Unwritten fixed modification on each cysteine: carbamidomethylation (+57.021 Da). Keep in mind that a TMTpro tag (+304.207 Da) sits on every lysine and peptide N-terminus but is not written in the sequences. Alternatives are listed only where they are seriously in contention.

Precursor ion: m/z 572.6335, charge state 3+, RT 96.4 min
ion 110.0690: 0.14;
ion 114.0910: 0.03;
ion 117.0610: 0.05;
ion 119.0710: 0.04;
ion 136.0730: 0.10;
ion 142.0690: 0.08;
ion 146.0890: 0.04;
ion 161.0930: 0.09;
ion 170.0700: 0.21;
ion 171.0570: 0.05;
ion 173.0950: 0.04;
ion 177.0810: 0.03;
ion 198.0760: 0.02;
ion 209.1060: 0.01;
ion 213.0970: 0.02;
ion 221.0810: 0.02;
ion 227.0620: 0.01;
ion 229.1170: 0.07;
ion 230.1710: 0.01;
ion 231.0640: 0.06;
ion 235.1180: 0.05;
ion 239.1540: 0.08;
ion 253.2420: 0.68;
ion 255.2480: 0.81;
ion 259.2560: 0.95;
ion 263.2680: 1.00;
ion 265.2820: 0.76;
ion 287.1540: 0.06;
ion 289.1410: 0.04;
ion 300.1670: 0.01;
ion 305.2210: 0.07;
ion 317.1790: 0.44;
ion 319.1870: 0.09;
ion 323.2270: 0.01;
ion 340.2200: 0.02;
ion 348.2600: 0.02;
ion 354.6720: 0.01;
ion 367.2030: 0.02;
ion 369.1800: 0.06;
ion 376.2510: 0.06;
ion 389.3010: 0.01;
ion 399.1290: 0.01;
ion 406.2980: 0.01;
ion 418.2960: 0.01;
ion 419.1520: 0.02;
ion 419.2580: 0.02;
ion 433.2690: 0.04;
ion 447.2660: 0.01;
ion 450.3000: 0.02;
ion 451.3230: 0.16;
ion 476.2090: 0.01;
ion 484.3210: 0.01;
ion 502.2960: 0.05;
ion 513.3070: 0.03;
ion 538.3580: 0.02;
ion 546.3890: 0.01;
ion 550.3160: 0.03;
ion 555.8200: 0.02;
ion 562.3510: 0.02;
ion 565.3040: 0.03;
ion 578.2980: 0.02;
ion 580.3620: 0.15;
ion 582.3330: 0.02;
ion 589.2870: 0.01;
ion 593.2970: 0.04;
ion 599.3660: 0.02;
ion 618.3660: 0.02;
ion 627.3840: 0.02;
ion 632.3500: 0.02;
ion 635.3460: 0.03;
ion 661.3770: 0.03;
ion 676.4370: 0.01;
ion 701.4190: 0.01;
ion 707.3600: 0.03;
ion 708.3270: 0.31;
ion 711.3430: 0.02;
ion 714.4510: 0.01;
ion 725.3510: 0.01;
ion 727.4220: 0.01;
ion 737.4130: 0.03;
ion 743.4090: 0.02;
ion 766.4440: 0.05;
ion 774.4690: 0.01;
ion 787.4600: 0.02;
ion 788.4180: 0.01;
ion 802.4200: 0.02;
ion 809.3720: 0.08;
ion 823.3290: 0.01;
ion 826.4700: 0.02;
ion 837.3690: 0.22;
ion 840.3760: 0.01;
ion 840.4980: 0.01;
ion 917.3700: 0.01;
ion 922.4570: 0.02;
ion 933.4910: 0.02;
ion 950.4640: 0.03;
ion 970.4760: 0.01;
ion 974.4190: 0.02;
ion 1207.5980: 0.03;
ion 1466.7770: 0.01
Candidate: AGCDEIWEK (90%)
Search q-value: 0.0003
Peak identities:
y1 451.3230
y2 580.3620
y3 766.4440
b1 376.2510
b2 433.2690
b3 593.2970
b4 708.3270
b5 837.3690
b6 950.4640
y2-H2O 562.3510
a1 348.2600
a3 565.3040
a5 809.3720
a6 922.4570

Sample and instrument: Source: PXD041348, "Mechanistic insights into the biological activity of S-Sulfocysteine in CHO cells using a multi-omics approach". Sample species: Cricetulus griseus. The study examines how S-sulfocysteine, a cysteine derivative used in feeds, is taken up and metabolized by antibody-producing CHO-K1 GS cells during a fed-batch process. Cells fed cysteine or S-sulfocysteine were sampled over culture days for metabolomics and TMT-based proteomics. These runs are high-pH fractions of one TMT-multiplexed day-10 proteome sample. Recorded for this sample: run type: fraction series; strain: CHO-K1 GS; material: cells; extract: tryptic peptides, high pH reversed-phase fraction; fraction: fraction 2. Enzymatic digestion was performed using trypsin. Spectrometer: timsTOF Pro.